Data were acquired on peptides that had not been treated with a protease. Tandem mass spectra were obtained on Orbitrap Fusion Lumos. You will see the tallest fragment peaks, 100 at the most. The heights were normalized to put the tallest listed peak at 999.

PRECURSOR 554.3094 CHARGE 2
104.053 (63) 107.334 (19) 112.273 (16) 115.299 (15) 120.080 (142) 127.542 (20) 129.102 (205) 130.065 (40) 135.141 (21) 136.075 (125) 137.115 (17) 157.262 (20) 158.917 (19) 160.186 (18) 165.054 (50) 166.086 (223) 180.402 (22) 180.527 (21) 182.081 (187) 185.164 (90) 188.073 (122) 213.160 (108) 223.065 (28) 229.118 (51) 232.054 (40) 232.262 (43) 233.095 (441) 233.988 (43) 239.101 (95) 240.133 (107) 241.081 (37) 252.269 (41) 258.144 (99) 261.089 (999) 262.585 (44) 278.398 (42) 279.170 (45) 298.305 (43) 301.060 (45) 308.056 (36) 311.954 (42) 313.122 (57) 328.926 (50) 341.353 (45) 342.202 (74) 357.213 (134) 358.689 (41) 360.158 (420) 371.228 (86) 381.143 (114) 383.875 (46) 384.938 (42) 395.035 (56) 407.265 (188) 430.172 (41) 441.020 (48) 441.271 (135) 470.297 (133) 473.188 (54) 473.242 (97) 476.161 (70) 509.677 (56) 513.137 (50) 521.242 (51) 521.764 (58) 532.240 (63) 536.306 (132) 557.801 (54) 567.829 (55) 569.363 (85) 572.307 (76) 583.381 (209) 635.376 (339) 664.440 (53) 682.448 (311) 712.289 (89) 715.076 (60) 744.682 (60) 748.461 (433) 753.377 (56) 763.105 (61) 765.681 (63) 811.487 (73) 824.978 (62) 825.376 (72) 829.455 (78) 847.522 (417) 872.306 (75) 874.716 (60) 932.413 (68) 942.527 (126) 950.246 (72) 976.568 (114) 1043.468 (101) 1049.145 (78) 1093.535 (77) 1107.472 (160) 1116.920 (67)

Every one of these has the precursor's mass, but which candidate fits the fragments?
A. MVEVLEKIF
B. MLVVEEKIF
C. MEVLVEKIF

Answer: C (MEVLVEKIF).

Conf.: confident
What each peak is: 104.053 [imm(M)] | 120.080 [imm(F)] | 166.086 [y1] | 185.164 [internal VL-CO] | 213.160 [internal VL] | 229.118 [internal EV] | 233.095 [a2] | 240.133 [internal EK-H2O] | 258.144 [internal EK] | 261.089 [b2] | 279.170 [y2] | 342.202 [internal EVL] | 357.213 [internal VEK] | 360.158 [b3] | 371.228 [internal EKI] | 407.265 [y3] | 441.271 [internal EVLV] | 470.297 [internal LVEK] | 473.242 [b4] | 536.306 [y4] | 572.307 [b5] | 635.376 [y5] | 748.461 [y6] | 829.455 [b7] | 847.522 [y7] | 942.527 [b8] | 976.568 [y8]